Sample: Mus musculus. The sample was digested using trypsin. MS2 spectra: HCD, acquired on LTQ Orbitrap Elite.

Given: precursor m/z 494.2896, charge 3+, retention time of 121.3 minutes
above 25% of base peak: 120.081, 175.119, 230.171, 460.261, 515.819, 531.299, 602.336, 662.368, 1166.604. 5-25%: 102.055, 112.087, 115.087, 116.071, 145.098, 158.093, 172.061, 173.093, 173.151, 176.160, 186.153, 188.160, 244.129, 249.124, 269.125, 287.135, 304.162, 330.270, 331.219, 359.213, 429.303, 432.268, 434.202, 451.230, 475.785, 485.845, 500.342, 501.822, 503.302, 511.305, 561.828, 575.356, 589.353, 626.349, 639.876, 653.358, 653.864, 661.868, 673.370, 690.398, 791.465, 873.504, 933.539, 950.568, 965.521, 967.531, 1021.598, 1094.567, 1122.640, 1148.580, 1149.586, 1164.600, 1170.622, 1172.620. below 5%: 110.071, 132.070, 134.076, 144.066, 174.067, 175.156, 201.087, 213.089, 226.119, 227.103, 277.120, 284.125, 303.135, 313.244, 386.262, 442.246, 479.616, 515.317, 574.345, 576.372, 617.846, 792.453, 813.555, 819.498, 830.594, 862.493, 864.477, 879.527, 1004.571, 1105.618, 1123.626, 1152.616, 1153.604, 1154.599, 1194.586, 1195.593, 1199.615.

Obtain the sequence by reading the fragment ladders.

Precursor m/z 494.2896 at 3+ works out to 1479.847 Da neutral mass.

y-ion series, C-terminus onward, starting at 19.018 (water plus a proton):
y1 175.119: +156.101 = R
y2 304.162: +129.043 = E
y3 451.230: +147.068 = F
y5 879.527: +428.297 = a gap, perhaps A + K(+229.16)
y6 950.568: +71.041 = A
y7 1021.598: +71.030 = A
y8 1122.640: +101.042 = T
The gap from the last y ion to the whole peptide (MH+) is 358.21, which corresponds to E with the terminal +229.16

b ions in order from the N-terminus, measured from a proton (1.007):
b1 359.213: +358.206 = E with the terminal +229.16
b2 460.261: +101.048 = T
b3 531.299: +71.038 = A
b4 602.336: +71.037 = A
b5 673.370: +71.034 = A

Joining the ladders at b 673.370 and y 451.230: 357.26 = K(+229.16)

The peptide in the match is [TMT6plex]-ETAAAK[TMT6plex]FER, at 1479.845 Da by calculation.

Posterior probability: 99%
Marked peaks: imm. E = 102.055, imm. R-NH3 = 112.087, imm. F = 120.081, int. TA-CO = 145.098, y1-NH3 = 158.093, int. TA = 173.093, y1 = 175.119, y3²⁺ = 226.119, whole tag = 230.171, int. TAA = 244.129, int. FE-CO = 249.124, int. FE = 277.120, y2-NH3 = 287.135, y2 = 304.162, a1 = 331.219, b1 = 359.213, int. AK[TMT6plex] = 429.303, a2 = 432.268, y3-NH3 = 434.202, b2-H2O = 442.246, y3 = 451.230, b2 = 460.261, y6²⁺ = 475.785, int. AAK[TMT6plex] = 500.342, a3 = 503.302, y7²⁺ = 511.305, b6²⁺ = 515.819, b3 = 531.299, y8²⁺ = 561.828, a4 = 574.345, int. AK[TMT6plex]F = 576.372, b7²⁺ = 589.353, b4 = 602.336, b5 = 673.370, y4-NH3 = 791.465, y5-NH3 = 862.493, y5 = 879.527, y6-NH3 = 933.539, y6 = 950.568, y7-NH3 = 1004.571, y7 = 1021.598, y8-NH3 = 1105.618, y8 = 1122.640